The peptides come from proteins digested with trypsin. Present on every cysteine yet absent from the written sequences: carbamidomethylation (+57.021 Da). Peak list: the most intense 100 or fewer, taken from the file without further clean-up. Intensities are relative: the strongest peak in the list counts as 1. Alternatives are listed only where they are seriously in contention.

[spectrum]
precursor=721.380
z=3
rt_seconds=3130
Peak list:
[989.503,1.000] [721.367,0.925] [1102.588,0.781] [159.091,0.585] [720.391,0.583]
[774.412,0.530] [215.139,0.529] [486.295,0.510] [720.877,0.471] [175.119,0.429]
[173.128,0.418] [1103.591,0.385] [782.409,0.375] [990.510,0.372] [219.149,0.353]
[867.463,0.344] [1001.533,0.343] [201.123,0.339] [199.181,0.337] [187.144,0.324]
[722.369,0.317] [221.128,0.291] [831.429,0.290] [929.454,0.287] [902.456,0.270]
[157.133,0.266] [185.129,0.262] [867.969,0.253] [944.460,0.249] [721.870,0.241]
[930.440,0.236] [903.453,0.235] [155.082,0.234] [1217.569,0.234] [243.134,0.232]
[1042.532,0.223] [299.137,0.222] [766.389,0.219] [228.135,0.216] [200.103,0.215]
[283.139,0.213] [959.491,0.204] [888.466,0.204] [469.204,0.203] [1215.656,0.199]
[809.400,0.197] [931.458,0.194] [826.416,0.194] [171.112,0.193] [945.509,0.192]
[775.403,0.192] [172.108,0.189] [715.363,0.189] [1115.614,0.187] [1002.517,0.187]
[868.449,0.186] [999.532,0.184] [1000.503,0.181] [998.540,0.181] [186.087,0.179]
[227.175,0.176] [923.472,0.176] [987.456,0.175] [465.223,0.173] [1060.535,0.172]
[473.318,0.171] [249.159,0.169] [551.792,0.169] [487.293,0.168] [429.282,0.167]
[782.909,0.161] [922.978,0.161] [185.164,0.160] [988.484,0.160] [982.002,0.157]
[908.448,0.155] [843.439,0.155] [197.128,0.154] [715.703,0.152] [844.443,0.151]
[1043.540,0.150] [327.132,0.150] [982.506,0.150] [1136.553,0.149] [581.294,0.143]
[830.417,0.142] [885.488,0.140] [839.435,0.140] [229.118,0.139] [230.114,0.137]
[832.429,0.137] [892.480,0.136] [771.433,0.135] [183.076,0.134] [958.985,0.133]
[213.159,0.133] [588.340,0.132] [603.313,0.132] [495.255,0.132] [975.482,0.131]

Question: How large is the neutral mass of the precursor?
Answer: It comes to 2161.118 Da, via (m/z − 1.00728) × 3.

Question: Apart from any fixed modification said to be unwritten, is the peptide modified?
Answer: No, none to report.

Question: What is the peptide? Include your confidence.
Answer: QATQGLANYILSQGEDAVKR (99%)

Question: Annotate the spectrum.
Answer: 989.503 = y9, 1102.588 = y10, 774.412 = y7, 175.119 = y1, 1103.591 = y10 iso1, 782.409 = y14++, 990.510 = y9 iso1, 867.463 = y16++, 929.454 = b9-H2O, 902.456 = y8, 867.969 = y16++ iso1, 930.440 = b9-NH3, 903.453 = y8 iso1, 1042.532 = b10-H2O, 766.389 = b8-H2O, 200.103 = b2, 283.139 = b3-H2O, 469.204 = b5-NH3, 1215.656 = y11, 172.108 = a2, 715.363 = parent-H2O+++, 923.472 = y17-NH3++ iso1, 1060.535 = b10, 473.318 = y4, 551.792 = y10++, 782.909 = y14++ iso1, 922.978 = y17-NH3++, 982.002 = y18++, 715.703 = parent-H2O+++ iso1, 1043.540 = b10-H2O iso1, 982.506 = y18++ iso1, 581.294 = b6-H2O, 183.076 = b2-NH3, 588.340 = y5, 495.255 = y9++

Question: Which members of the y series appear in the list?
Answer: y1, y4, y5, y7, y8, y9, y10, y11, y14, y16 and y18.

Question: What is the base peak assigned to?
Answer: Peak m/z 989.503 -> y9: the last 9 residues (SQGEDAVKR), charge 1+.

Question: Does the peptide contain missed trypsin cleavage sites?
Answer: 1; cleavage was missed after K19.

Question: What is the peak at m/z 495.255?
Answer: What appears at m/z 495.255 is y9++, namely the last 9 residues (SQGEDAVKR), charge 2+.